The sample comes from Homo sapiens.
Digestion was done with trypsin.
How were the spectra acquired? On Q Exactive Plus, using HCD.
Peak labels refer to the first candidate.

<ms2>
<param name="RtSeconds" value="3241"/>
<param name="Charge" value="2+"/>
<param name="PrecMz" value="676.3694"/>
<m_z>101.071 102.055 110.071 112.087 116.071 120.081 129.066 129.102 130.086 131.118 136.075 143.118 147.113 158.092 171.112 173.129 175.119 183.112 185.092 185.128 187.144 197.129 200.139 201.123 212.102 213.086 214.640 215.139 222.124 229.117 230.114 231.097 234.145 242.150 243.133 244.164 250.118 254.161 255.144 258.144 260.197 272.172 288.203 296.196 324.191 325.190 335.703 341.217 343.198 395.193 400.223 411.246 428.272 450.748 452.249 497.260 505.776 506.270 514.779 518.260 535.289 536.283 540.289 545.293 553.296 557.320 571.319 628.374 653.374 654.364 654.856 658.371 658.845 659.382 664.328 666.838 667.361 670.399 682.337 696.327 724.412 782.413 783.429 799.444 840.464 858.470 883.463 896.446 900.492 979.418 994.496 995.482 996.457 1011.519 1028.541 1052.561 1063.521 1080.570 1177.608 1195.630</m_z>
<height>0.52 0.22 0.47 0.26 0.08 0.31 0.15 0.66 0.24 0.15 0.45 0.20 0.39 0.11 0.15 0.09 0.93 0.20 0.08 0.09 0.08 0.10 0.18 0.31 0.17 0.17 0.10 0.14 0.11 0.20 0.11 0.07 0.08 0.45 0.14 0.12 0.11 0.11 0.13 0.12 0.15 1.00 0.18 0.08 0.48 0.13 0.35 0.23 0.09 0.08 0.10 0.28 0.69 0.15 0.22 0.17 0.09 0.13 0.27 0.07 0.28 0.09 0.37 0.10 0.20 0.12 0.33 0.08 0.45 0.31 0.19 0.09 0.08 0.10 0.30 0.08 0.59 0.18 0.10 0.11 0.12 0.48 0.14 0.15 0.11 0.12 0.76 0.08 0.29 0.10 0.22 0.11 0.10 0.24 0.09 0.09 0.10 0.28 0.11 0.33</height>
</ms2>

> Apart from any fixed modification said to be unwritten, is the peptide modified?
Yes. Modification entry: cyclisation to pyroglutamate on the N-terminus.

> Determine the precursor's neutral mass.
Computed: 1350.724 Da. Method: (m/z − 1.00728) × 2.

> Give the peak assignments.
175.119 y1, 272.172 y2, 428.272 y3, 557.320 y4, 670.399 y5, 335.703 y5^2, 799.444 y6, 400.223 y6^2, 900.492 y7, 450.748 y7^2, 1028.541 y8, 514.779 y8^2, 571.319 y9^2, 324.191 b3, 452.249 b4, 553.296 b5, 682.337 b6, 1080.570 b9, 1177.608 b10, 158.092 y1-17, 254.161 y2-18, 255.144 y2-17, 411.246 y3-17, 540.289 y4-17, 653.374 y5-17, 782.413 y6-17, 883.463 y7-17, 1011.519 y8-17, 505.776 y8-18^2, 506.270 y8-17^2, 535.289 b5-18, 664.328 b6-18, 183.112 a2, 296.196 a3, 667.361 p-18^2, 212.102 internal-QT-18, 213.086 internal-TE-18, 215.139 internal-EL-28, 230.114 internal-QT, 231.097 internal-TE, 242.150 internal-LQ, 243.133 internal-EL, 325.190 internal-LQT-18, 341.217 internal-VLQ, 343.198 internal-LQT, 101.071 immonium Q, 102.055 immonium E, 112.087 immonium R-17

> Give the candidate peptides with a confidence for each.
[Gln->pyro-Glu]-QVLQTELERPR (near certain, 99%)

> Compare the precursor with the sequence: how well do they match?
Theoretical m/z = 676.3701, thus error = -1.0 ppm.

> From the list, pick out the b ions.
b3, b4, b5, b6, b9 and b10.

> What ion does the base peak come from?
The peak at m/z 272.172 is y2: the last 2 residues (PR), charge 1+.

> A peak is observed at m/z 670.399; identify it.
The peak at m/z 670.399 is assigned to y5, which represents the last 5 residues (LERPR), charge 1+.